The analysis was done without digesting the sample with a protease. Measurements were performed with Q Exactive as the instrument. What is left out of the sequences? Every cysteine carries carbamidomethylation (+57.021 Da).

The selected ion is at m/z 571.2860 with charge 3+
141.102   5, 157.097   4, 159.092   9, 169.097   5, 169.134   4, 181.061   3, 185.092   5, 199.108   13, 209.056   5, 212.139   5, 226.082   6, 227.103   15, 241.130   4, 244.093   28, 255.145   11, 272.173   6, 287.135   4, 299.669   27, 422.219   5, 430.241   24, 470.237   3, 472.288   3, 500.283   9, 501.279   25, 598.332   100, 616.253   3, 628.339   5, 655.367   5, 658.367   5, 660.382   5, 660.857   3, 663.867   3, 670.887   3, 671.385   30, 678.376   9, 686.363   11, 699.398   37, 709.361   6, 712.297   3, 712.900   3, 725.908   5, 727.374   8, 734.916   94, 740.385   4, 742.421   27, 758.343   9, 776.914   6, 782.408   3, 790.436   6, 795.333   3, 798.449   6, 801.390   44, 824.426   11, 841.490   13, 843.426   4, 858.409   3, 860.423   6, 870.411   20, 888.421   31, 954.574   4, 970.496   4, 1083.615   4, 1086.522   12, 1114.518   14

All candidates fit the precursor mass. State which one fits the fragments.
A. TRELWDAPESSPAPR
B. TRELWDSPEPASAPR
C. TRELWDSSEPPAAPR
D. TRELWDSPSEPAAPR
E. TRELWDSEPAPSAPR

Pick B, TRELWDSPEPASAPR. Matching b and y ions: 4 for A, 12 for B, 6 for C, 7 for D and 10 for E.

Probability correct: 99%
Fragment matches: internal PA-CO 141.10, internal SP-CO 157.10, Imm-W 159.09, internal PA 169.10, internal SP 185.09, internal PE-CO 199.11, internal PE 227.10, b2-NH3+ 241.13, y2-NH3+ 255.15, y2+ 272.17, y6++ 299.67, y4+ 430.24, a4+ 472.29, b4+ 500.28, y5+ 501.28, y6+ 598.33, a5+ 658.37, b5+ 686.36, y7-H2O+ 709.36, y7+ 727.37, b6+ 801.39, y8+ 824.43, a7+ 860.42, b7-H2O+ 870.41, b7+ 888.42, a9+ 1086.52, b9+ 1114.52